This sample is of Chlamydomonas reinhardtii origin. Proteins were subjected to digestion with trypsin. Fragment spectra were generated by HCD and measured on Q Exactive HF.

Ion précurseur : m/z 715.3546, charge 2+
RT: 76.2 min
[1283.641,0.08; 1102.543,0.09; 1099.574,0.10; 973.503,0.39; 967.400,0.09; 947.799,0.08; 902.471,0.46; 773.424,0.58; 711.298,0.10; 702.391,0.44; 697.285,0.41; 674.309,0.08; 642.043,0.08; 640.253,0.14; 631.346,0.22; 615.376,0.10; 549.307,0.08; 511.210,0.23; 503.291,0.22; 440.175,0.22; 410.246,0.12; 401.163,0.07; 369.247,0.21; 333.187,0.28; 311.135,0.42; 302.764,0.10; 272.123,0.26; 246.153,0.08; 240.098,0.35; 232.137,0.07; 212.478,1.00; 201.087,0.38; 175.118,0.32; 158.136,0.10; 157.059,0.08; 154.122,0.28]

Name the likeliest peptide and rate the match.
* QQAEAEAAQGLSAR [99%]

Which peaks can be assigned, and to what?
175.12,y1
201.09,int AE
240.10,b2-NH3
246.15,y2
272.12,int AEA
311.14,b3-NH3
333.19,y3
401.16,int AEAE
440.18,b4-NH3
503.29,y5
511.21,b5-NH3
631.35,y6
640.25,b6-NH3
702.39,y7
711.30,b7-NH3
773.42,y8
902.47,y9
967.40,b10-NH3
973.50,y10
1102.54,y11

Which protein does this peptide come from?
Uncharacterized protein (CHLRE_06g278098v5, A0A2K3DNT9), residues 485 to 498.

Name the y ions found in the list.
y1, y2, y3, y5, y6, y7, y8, y9, y10 and y11.

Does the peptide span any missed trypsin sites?
Zero missed sites.